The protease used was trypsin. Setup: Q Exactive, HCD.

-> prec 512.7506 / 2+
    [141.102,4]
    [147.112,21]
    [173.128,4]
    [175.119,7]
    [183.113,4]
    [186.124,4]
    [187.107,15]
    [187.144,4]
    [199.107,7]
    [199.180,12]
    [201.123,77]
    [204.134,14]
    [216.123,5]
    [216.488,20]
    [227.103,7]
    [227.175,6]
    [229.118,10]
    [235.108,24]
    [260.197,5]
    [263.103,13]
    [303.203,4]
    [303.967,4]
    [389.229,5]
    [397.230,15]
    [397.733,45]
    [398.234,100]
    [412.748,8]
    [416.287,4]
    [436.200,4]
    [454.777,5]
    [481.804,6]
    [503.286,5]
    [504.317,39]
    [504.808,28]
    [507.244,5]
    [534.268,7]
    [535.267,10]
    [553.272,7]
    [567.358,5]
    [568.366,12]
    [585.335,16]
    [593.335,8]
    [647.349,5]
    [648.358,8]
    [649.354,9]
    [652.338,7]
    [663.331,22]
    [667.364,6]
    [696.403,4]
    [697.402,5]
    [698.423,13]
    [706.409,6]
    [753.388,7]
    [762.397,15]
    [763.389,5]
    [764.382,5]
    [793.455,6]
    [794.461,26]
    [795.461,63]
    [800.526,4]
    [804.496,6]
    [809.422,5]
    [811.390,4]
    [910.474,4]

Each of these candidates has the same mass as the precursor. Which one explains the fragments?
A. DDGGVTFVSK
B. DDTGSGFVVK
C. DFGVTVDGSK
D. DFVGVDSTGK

Answer: D

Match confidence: 99%
Fragment matches: 147.112 -> y1+ | 186.124 -> y2-H2O+ | 187.107 -> y2-NH3+ | 204.134 -> y2+ | 235.108 -> a2+ | 263.103 -> b2+ | 507.244 -> y5+ | 663.331 -> y7+ | 762.397 -> y8+